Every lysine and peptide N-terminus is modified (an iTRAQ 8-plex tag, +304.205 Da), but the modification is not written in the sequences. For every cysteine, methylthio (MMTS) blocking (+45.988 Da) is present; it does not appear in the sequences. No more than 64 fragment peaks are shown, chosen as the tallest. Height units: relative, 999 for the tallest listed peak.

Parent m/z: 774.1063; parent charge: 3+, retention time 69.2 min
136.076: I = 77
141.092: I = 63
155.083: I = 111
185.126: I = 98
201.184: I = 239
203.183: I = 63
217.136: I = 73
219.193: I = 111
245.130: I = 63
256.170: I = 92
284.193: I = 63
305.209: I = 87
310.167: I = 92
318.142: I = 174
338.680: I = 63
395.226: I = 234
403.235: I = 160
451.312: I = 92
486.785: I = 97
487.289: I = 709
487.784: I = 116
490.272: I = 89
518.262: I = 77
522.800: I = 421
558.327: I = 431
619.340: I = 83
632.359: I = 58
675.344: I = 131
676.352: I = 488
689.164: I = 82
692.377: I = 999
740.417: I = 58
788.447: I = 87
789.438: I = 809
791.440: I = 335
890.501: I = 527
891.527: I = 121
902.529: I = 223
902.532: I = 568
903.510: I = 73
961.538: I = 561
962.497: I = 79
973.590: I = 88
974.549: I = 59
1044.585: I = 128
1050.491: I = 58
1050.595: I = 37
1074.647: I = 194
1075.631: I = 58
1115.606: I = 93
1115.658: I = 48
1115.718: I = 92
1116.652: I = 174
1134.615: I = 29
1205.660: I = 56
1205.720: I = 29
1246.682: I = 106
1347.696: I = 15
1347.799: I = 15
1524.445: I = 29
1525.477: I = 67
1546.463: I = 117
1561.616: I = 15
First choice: DAGAGLLAAAMIAVVPGYISR
Match confidence: 0.99
Lower-ranked matches: none in contention
Elemental formula: C97[13C]7H174N27[15N]O29S
Calculated mass: 2319.2927 Da
Precursor mass error: +1.9 ppm
Intensity explained: 49%
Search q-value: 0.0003
Protein's organism: Homo sapiens
Measured neutral mass: 2319.297 Da
Explained peaks: 692.377: y6+, 791.440: y7+, 890.501: y8+, 961.538: y9+, 1074.647: y10+, 1205.660: y11+, 619.340: b4+, 676.352: b5+, 789.438: b6+, 902.529: b7+, 1044.585: b9+, 1115.658: b10+, 1246.682: b11+, 675.344: y6-NH3+, 155.083: PG internal, 217.136: MI-CO internal, 245.130: MI internal, 318.142: PGY internal, 518.262: PGYIS internal, 136.076: Imm-Y

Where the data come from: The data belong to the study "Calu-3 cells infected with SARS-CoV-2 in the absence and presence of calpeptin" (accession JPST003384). Species sampled: Homo sapiens. The sample: strain: Calu-3; material: cells. enzyme=trypsin. The instrument in this experiment was TripleTOF 5600.